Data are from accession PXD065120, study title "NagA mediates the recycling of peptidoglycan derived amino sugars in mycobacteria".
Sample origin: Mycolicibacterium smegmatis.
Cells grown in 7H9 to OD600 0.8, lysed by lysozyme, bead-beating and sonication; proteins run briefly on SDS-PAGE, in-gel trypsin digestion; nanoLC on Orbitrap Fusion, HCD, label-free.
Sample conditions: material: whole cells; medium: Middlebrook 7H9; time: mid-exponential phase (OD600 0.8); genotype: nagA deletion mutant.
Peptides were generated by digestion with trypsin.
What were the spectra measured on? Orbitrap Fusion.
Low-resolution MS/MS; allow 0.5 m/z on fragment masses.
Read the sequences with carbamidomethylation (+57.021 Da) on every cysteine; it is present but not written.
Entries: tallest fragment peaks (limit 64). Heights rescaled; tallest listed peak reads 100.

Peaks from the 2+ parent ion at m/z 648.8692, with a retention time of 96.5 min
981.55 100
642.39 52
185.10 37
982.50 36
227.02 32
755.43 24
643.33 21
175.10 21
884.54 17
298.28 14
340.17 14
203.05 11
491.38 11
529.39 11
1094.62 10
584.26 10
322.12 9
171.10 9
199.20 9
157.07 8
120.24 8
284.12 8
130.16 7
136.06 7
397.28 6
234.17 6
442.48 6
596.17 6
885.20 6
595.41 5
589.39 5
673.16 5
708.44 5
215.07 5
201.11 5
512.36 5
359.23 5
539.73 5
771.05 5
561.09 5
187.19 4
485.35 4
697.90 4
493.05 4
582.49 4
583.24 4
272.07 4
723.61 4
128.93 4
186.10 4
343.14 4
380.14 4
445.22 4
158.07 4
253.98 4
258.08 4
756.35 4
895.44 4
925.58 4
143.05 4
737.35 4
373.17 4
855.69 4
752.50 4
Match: TTIPELPWLAR [0.99]
Mods: none
Elemental formula: C61H97N15O16
Monoisotopic mass: 1295.7238 Da
Mass error: +0.1 ppm
Share of listed intensity explained: 58%
Backbone bonds with an ion: 7 of 10
Observed mass: 1295.724 Da
Stretches of unproven order: L9-R11
Assigned peaks:
981.55 100 = y8
642.39 52 = y5
185.10 37 = b2-H2O
982.50 36 = y8 iso1
227.02 32 = unknown
755.43 24 = y6
643.33 21 = y5 iso1
175.10 21 = y1 or a2
884.54 17 = y7
298.28 14 = b3-H2O
340.17 14 = unknown
203.05 11 = b2
491.38 11 = y8²⁺
529.39 11 = unknown
1094.62 10 = y9
584.26 10 = unknown
322.12 9 = y5²⁺
171.10 9 = unknown
199.20 9 = unknown
157.07 8 = y1-H2O
120.24 8 = unknown
284.12 8 = unknown
130.16 7 = unknown
136.06 7 = unknown
397.28 6 = unknown
234.17 6 = unknown
442.48 6 = unknown
596.17 6 = unknown
885.20 6 = unknown
595.41 5 = unknown
589.39 5 = unknown
673.16 5 = unknown
708.44 5 = unknown
215.07 5 = unknown
201.11 5 = unknown
512.36 5 = unknown
359.23 5 = y3
539.73 5 = unknown
771.05 5 = unknown
561.09 5 = unknown
187.19 4 = unknown
485.35 4 = unknown
697.90 4 = unknown
493.05 4 = unknown
582.49 4 = unknown
583.24 4 = unknown
272.07 4 = unknown
723.61 4 = unknown
128.93 4 = unknown
186.10 4 = unknown
343.14 4 = unknown
380.14 4 = unknown
445.22 4 = unknown
158.07 4 = unknown
253.98 4 = unknown
258.08 4 = unknown
756.35 4 = y6 iso1
895.44 4 = unknown
925.58 4 = unknown
143.05 4 = unknown
737.35 4 = unknown
373.17 4 = unknown
855.69 4 = unknown
752.50 4 = b7